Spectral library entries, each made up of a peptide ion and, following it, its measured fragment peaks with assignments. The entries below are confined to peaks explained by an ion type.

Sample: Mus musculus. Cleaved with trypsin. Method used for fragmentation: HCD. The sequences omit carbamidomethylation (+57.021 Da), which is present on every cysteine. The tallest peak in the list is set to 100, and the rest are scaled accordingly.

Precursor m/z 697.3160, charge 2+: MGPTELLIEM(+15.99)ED
102.0552 36 E immonium
104.0531 18 M immonium
134.0452 29 y1
238.1192 18 GPT-H2O internal
245.0775 100 y2-H2O
256.1301 12 GPT internal
263.0882 39 y2
310.1405 9 PTE-H2O internal
328.1514 20 PTE internal
346.1254 15 y3-CH4SO
356.2191 13 ELL internal
369.1601 16 b4-H2O
385.1729 16 GPTE internal
388.1184 40 EM(+15.99)E-H2O internal
390.1704 14 IEM(+15.99) internal
392.1129 13 y3-H2O
406.1288 12 EM(+15.99)E internal
410.1240 53 y3
441.2357 21 PTEL internal
498.2034 18 b5-H2O
516.2135 15 b5
519.2130 9 IEM(+15.99)E internal
521.1561 13 y4-H2O
539.1671 18 y4
554.3203 12 PTELL internal
611.2879 16 b6-H2O
629.2982 32 b6
652.2515 9 y5
714.3875 12 a7
724.3726 25 b7-H2O
742.3831 45 b7
855.4671 11 b8
Confidence in the match: 0.99